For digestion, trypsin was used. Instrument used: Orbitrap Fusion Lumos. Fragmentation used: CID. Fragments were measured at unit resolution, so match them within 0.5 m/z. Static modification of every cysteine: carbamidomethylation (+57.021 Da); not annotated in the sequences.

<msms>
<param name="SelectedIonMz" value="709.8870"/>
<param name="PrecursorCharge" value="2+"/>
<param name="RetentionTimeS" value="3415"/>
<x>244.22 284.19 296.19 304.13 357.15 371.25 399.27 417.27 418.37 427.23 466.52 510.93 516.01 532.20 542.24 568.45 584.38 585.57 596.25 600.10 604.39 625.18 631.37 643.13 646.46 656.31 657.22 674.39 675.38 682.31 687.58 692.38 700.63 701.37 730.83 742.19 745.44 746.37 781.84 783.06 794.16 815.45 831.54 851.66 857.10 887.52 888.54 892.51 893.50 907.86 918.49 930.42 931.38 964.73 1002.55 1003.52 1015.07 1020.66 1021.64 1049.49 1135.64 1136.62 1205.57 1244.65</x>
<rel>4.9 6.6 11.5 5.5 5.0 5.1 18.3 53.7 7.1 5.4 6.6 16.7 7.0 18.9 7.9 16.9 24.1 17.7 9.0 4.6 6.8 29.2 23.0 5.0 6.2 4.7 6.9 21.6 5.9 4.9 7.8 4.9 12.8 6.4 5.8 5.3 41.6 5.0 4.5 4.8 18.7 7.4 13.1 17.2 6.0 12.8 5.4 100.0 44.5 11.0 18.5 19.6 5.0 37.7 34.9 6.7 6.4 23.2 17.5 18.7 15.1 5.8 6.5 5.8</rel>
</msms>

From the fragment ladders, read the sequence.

Charge 2+ and m/z 709.8870 put the neutral mass of the precursor at 1417.759 Da.

y ions, from the C-terminus, starting at water plus a proton (19.018):
y2 304.13: +285.11 = a gap (could be E + R, or V + W, in either order)
y3 417.27: +113.14 = L/I
y4 532.20: +114.93 = D
y5 631.37: +99.17 = V
y6 745.44: +114.07 = N
y7 892.51: +147.07 = F
y8 1020.66: +128.15 = K/Q
y9 1135.64: +114.98 = D
The gap from the last y ion to the whole peptide (MH+) is 283.13, which corresponds to a gap (could be P + W, in either order)

Reading from the N-terminal end, the b series starts at a proton (1.007):
b ion 284.19: +283.18 = a gap (could be P + W, in either order)
b ion 399.27: +115.08 = D
b ion 674.39: +275.12 = a gap (could be C(+57.02) + D, or F + K/Q, or K/Q + M(+15.99), in either order)
b ion 887.52: +213.13 = a gap (could be G + R, or N + V, in either order)
b ion 1002.55: +115.03 = D
b ion 1244.65: +242.10 = a gap (could be E + L/I, or K/Q + N, in either order)
Going from the last b ion to the whole peptide (MH+ minus water): 156.11 = R

From b 1244.65, y 304.13 and the neutral mass: 129.01 = E

That gives <gap 283.18>D(K/Q)FNVDLER; these steps do not settle the rest. Mass does not tell L from I, so L stands for either.

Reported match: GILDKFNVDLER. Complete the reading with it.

GIL accounts for the 283.18 gap (calc. 283.190).
Its calculated mass is 1417.757 Da, and the precursor gives 1417.759.

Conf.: very high, 99%
Marked peaks: 892.51 = y7; 417.27 = y3; 893.50 = y7 M+1; 745.44 = y6; 1002.55 = b9; 625.18 = y10(2+); 1020.66 = y8; 631.37 = y5; 674.39 = b6; 532.20 = y4; 399.27 = b4; 1021.64 = y8 M+1; 568.45 = y9(2+); 510.93 = y8(2+); 1135.64 = y9; 887.52 = b8; 418.37 = y3 M+1; 284.19 = b3; 646.46 = a6; 675.38 = b6 M+1; 1136.62 = y9 M+1; 1244.65 = b11; 304.13 = y2; 888.54 = b8 M+1; 371.25 = a4; 746.37 = y6 M+1